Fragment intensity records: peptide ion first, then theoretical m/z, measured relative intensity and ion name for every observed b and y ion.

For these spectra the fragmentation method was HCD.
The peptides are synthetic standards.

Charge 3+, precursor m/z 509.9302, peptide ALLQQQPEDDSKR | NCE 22
1) 672.331;100 <y11^2>
2) 615.789;40 <y10^2>
3) 185.128;35 <b2>
4) 551.760;23 <y9^2>
5) 423.701;12 <y7^2>
6) 298.213;10 <b3>
7) 487.731;6 <y8^2>
8) 846.395;4 <y7>
9) 426.271;3 <b4>
10) 554.330;2 <b5>
11) 620.300;2 <y5>
12) 682.388;2 <b6>
13) 728.873;2 <y12^2>
14) 505.273;1 <y4>

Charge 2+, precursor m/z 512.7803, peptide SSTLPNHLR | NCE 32
1) 636.358;100 <y5>
2) 318.682;21 <y5^2>
3) 276.119;10 <b3>
4) 749.442;10 <y6>
5) 850.489;10 <y7>
6) 375.224;6 <y6^2>
7) 539.305;5 <y4>
8) 175.119;4 <y1>
9) 175.071;3 <b2>
10) 425.262;3 <y3>
11) 288.203;2 <y2>
12) 425.748;2 <y7^2>
13) 469.264;2 <y8^2>

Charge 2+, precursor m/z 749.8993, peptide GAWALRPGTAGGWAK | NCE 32
1) 1095.569;100 <b12>
2) 218.150;92 <y2>
3) 844.431;92 <y9>
4) 655.367;85 <b6>
5) 147.113;77 <y1>
6) 1352.686;62 <b14>
7) 1281.649;58 <b13>
8) 685.870;50 <y13^2>
9) 386.182;38 <b4>
10) 315.145;31 <b3>
11) 1113.616;31 <y11>
12) 1000.532;27 <y10>
13) 1184.653;27 <y12>
14) 404.229;23 <y3>
15) 518.272;23 <y5>
16) 592.830;23 <y12^2>
17) 676.847;23 <b14^2>
18) 1038.548;23 <b11>
19) 548.288;19 <b12^2>
20) 641.328;19 <b13^2>
21) 981.526;19 <b10>
22) 589.309;15 <y6>
23) 461.251;8 <y4>
24) 557.312;8 <y11^2>
25) 910.489;8 <b9>
26) 499.266;4 <b5>
27) 690.357;4 <y7>

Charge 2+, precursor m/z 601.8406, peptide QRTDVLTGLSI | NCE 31
1) 871.463;100 <b8>
2) 219.134;62 <y2>
3) 984.547;52 <b9>
4) 713.394;31 <b6>
5) 600.310;19 <b5>
6) 132.102;17 <y1>
7) 814.442;14 <b7>
8) 501.242;12 <b4>
9) 1071.579;11 <b10>
10) 436.235;6 <b8^2>
11) 536.293;5 <b10^2>
12) 407.725;4 <b7^2>

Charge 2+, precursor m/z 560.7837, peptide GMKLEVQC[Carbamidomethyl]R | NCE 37
1) 804.403;100 <y6>
2) 691.319;85 <y5>
3) 562.277;40 <y4>
4) 932.498;20 <y7>
5) 430.248;16 <b4>
6) 466.753;15 <y7^2>
7) 463.208;14 <y3>
8) 175.119;10 <y1>
9) 335.150;6 <y2>
10) 189.069;3 <b2>
11) 317.164;3 <b3>
12) 559.291;3 <b5>

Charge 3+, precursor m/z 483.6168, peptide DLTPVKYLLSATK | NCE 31
1) 560.342;100 <y10^2>
2) 610.866;80 <y11^2>
3) 229.118;72 <b2>
4) 406.230;51 <y4>
5) 519.314;45 <y5>
6) 795.461;38 <y7>
7) 923.556;34 <y8>
8) 248.160;22 <y2>
9) 632.398;20 <y6>
10) 330.166;18 <b3>
11) 462.282;17 <y8^2>
12) 147.113;16 <y1>
13) 319.198;12 <y3>
14) 817.445;11 <b7>
15) 1022.624;10 <y9>
16) 511.816;9 <y9^2>
17) 930.529;4 <b8>
18) 260.160;3 <y5^2>
19) 526.287;2 <b5>
20) 654.382;2 <b6>
21) 203.618;1 <y4^2>

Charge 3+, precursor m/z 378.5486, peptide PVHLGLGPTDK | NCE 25
1) 517.262;100 <y5>
2) 504.293;76 <b5>
3) 334.187;52 <b3>
4) 460.240;49 <y4>
5) 230.624;39 <y4^2>
6) 252.650;36 <b5^2>
7) 687.367;30 <y7>
8) 259.134;26 <y5^2>
9) 363.187;26 <y3>
10) 630.346;20 <y6>
11) 674.398;19 <b7>
12) 262.140;18 <y2>
13) 147.113;15 <y1>
14) 518.793;12 <y10^2>
15) 617.377;12 <b6>
16) 337.703;11 <b7^2>
17) 224.139;10 <b4^2>
18) 309.192;9 <b6^2>
19) 469.259;9 <y9^2>
20) 800.451;9 <y8>
21) 447.271;6 <b4>
22) 315.676;5 <y6^2>
23) 167.597;3 <b3^2>
24) 494.267;3 <b10^2>
25) 197.128;2 <b2>
26) 386.229;2 <b8^2>
27) 400.729;2 <y8^2>
28) 436.753;1 <b9^2>

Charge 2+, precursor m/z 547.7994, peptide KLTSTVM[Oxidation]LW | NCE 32
1) 205.097;100 <y1>
2) 630.382;68 <b6>
3) 318.181;55 <y2>
4) 777.417;53 <b7>
5) 890.502;33 <b8>
6) 389.212;27 <b7^2>
7) 531.314;13 <b5>
8) 343.234;9 <b3>
9) 465.217;8 <y3>
10) 242.186;6 <b2>
11) 315.695;5 <b6^2>
12) 430.266;3 <b4>